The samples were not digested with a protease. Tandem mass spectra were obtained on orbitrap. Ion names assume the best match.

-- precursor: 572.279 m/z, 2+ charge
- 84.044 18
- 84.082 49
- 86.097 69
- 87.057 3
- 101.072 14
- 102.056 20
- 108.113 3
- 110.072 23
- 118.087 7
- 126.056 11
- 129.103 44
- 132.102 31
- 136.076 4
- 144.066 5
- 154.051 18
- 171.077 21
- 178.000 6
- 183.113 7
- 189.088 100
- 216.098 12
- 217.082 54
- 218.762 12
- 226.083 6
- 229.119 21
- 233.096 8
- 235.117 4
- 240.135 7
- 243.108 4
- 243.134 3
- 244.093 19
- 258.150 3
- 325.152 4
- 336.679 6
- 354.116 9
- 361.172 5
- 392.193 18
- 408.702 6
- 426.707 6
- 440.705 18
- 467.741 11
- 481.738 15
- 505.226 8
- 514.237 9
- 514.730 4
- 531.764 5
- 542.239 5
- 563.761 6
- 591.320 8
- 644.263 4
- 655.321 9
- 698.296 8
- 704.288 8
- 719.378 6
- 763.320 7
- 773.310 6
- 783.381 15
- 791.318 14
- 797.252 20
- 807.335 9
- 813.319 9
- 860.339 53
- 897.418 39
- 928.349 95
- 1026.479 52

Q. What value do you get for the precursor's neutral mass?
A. The expression (m/z − 1.00728) × 2 evaluates to 1142.543 Da.

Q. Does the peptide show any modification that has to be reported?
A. Yes, it bears oxidation on M4.

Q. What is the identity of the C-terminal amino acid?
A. It is valine (V).

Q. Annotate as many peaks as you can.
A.
immonium E-H2O	84.044
immonium K-NH3	84.082
immonium L/I	86.097
immonium N	87.057
immonium Q	101.072
immonium E	102.056
immonium H	110.072
y1+	118.087
y2-H2O+	229.119
b2-H2O+	240.135
b2+	258.150
y3+	361.172
b6++	392.193
b7-NH3++	440.705
b8-NH3++	505.226
b4+	542.239
parent-NH3++	563.761
b5-CH4SO+	591.320
b5+	655.321
b6-CH4SO+	719.378
b6+	783.381
b7+	897.418
b8+	1026.479

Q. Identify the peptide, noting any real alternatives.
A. KEHM[+15.9949]IQNEV, 99%

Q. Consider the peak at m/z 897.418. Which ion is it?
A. m/z 897.418, ion b7+, the first 7 residues (KEHMIQN), charge 1+.

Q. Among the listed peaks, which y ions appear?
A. y1 and y3.

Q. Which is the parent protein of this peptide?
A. Serine/threonine-protein kinase DCLK1 (DCLK1, O15075), residues 429 to 437.

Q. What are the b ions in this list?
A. b2, b4, b5, b6, b7 and b8.